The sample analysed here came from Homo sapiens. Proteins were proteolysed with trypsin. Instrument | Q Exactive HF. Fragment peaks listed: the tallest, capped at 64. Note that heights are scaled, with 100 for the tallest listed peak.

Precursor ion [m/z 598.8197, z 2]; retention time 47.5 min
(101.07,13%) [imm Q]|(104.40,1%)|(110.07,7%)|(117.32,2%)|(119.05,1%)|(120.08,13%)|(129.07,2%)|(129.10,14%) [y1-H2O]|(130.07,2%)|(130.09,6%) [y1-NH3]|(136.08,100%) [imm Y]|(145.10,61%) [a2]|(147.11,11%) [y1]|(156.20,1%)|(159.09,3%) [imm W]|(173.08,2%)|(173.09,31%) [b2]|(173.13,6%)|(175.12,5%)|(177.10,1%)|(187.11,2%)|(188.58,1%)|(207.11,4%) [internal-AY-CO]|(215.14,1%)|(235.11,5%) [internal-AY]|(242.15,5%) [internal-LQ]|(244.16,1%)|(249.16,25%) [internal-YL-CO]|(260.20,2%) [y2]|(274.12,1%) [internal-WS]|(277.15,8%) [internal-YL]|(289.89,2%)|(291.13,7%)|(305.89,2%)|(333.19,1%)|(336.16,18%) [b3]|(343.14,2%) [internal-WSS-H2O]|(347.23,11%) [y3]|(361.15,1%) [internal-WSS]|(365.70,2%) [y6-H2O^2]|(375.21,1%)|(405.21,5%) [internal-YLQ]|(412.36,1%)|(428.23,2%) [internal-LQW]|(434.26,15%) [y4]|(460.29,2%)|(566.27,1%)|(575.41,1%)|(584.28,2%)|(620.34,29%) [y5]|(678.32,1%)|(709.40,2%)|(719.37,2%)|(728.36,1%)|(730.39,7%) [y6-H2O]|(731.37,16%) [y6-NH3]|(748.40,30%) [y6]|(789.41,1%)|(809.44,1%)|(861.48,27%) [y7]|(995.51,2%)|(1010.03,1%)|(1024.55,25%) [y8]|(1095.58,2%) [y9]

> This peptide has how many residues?
Length: 10 residues.

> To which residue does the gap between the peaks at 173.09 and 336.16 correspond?
That is a gap of 163.07, so it matches tyrosine (Y) (residue mass 163.06).

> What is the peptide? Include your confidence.
  TAYLQWSSLK (prob. 0.99)

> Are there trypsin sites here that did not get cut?
No missed cleavages.